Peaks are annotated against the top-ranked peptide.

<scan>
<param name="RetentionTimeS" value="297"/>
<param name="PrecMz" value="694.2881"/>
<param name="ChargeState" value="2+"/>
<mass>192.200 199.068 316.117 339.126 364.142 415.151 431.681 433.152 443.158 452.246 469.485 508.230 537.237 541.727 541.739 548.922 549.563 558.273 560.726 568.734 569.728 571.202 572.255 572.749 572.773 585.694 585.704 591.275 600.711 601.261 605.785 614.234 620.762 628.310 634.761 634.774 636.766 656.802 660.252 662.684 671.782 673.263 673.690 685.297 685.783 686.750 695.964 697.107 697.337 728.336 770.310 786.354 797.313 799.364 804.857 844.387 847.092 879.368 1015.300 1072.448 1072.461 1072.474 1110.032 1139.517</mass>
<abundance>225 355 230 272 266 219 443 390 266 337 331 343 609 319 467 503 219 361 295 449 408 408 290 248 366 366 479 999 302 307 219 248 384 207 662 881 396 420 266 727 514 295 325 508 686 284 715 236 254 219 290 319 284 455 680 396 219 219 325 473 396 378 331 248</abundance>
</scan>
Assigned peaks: 316.117: b3 | 508.230: y9^2 | 541.727: b10^2 | 571.202: b6-H2O | 572.255: y11^2 | 591.275: y5 | 634.761: b12^2 | 636.766: y12^2 | 660.252: b7 | 685.297: p-H2O^2 | 685.783: p-NH3^2 | 728.336: y6 | 797.313: b8 | 799.364: y7 | 1072.461: y10
Candidate peptides:
  DEAGSEAHREGET | 99%
Modified residues: none
Calculated monoisotopic mass: 1386.5648 Da
Matched intensity: 26%
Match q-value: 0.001
From protein: Fibrinogen alpha chain (Fga, E9PV24)
Precursor neutral mass: 1386.562 Da

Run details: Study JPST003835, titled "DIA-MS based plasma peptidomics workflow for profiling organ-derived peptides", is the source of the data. The sample comes from Mus musculus. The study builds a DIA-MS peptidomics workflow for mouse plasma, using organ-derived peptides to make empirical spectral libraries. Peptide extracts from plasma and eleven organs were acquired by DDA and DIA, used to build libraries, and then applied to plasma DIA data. Recorded for this sample: material: plasma; extract: endogenous peptide extract. Protease: none. The measurements were made on timsTOF HT.